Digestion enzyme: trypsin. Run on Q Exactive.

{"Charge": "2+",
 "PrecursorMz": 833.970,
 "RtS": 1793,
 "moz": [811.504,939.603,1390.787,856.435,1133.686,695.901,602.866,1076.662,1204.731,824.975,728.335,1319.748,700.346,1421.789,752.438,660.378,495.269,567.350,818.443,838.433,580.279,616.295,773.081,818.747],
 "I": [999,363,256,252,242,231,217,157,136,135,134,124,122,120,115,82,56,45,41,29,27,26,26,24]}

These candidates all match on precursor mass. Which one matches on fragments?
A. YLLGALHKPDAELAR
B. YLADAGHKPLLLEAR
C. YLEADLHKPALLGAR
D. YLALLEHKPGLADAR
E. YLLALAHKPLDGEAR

B
Matching the b and y ions to the spectrum gives 4 for A, 15 for B, 4 for C, 6 for D and 4 for E.

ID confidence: 0.99
Matched peaks:
- 567.350: y(10)++
- 602.866: y(11)++
- 660.378: y(12)++
- 695.901: y(13)++
- 700.346: a(7)
- 728.335: b(7)
- 752.438: y(14)++
- 811.504: y(7)
- 856.435: b(8)
- 939.603: y(8)
- 1076.662: y(9)
- 1133.686: y(10)
- 1204.731: y(11)
- 1319.748: y(12)
- 1390.787: y(13)
- 1421.789: b(13)